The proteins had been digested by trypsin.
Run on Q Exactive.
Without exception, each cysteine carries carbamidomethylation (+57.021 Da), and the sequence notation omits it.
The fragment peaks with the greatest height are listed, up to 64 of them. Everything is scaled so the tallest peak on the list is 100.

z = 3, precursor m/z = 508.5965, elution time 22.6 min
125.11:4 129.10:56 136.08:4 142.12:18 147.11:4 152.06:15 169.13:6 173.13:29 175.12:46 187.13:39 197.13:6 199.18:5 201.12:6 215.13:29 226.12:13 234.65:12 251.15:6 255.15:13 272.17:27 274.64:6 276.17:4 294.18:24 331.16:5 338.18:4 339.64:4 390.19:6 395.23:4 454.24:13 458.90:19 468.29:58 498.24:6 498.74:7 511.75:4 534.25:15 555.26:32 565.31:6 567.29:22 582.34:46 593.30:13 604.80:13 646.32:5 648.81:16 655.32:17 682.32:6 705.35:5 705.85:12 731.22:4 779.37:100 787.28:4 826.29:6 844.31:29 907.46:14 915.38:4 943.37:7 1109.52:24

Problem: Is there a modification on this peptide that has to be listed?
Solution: Negative.

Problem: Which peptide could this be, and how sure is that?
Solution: LTTVSDKPDQTYR
Confidence in the match: 0.99

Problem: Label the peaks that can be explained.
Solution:
136.08  imm(Y)
175.12  y_1
197.13  b_2-H2O
331.16  internal-SDK
338.18  y_2
390.19  y_6++
454.24  y_7++
511.75  y_8++
555.26  y_9++
567.29  y_4
604.80  y_10++
646.32  y_11-H2O++
655.32  y_11++
682.32  y_5
705.85  y_12++
779.37  y_6
907.46  y_7
1109.52  y_9